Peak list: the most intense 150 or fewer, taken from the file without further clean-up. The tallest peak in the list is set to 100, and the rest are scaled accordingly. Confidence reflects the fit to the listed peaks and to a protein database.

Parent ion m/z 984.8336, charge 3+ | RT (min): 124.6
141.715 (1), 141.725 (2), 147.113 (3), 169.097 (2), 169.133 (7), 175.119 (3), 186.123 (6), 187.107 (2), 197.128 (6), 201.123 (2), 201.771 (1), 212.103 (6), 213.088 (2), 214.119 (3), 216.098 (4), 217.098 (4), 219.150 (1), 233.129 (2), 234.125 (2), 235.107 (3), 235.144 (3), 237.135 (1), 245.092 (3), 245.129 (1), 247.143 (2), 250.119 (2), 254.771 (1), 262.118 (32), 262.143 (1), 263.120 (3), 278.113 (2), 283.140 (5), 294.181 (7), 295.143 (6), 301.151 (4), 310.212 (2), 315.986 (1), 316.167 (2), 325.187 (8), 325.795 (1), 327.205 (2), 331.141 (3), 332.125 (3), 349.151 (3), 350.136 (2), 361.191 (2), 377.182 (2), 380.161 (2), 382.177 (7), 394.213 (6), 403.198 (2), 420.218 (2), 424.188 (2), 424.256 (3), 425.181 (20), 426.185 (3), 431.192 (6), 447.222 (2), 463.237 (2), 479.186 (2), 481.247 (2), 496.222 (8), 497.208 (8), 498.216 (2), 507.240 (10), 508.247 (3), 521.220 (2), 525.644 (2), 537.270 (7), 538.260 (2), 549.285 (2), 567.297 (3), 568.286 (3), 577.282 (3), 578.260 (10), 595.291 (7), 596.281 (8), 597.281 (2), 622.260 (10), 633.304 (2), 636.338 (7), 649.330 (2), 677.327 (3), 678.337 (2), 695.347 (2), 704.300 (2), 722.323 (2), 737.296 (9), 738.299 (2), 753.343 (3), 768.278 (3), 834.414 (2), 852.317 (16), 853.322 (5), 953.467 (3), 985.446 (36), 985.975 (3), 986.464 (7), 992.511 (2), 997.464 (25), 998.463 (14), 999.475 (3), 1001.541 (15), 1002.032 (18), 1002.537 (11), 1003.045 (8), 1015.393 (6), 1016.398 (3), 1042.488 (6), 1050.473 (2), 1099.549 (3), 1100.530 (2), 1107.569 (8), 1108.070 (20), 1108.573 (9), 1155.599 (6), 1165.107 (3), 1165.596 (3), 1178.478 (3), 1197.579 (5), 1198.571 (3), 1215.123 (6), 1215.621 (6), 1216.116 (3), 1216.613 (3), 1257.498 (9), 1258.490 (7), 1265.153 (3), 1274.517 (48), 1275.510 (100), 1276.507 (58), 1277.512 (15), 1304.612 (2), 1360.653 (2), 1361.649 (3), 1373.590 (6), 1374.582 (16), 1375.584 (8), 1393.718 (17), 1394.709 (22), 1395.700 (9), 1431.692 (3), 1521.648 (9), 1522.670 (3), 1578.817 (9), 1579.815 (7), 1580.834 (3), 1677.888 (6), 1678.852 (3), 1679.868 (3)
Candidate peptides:
1. FNYVTNPDPNLVGKPVSLPFSQEDFK: 99%
Modifications: none
Bonds covered: 13 of 25
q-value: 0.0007
Source protein: MCP methyl chemotaxis protein (mcp, Q6MKA4)
Position in protein: 234-259
Stretches of unproven order: F1-N2, T5-N6, P7-D8, P9-L11, K14-V16, S17-L18, P19-F20, S21-D24
Ion assignments: 147.113 y1, 234.125 a2, 245.092 b2-NH3, 262.118 b2, 263.120 b2 iso1, 294.181 y2, 325.187 int PNL, 327.205 int NLV, 377.182 int NYV, 424.256 int PNLV, 425.181 b3, 426.185 b3 iso1, 521.220 y4-NH3, 537.270 int PDPNL, 636.338 int PDPNLV, 753.343 y6, 997.464 y8, 998.463 y8 iso1, 999.475 y8 iso2, 1001.541 y18 2+, 1107.569 y20 2+, 1108.070 y20 2+ iso1, 1108.573 y20 2+ iso2, 1155.599 y21-H2O 2+, 1197.579 y10, 1215.123 y22 2+, 1215.621 y22 2+ iso1, 1216.116 y22 2+ iso2, 1216.613 y22 2+ iso3, 1431.692 b13, 1578.817 y14, 1579.815 y14 iso1, 1677.888 y15

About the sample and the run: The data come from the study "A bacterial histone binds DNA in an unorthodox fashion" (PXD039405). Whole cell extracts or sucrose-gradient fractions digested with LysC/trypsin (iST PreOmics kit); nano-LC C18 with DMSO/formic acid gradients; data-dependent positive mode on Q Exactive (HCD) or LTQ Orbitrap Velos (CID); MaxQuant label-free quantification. Sample details: organism: Bdellovibrio bacteriovorus; material: cells; extract: whole cell extract; method: Q Exactive, HCD, 120 min gradient. Proteolytic enzyme: trypsin. Fragmentation = HCD.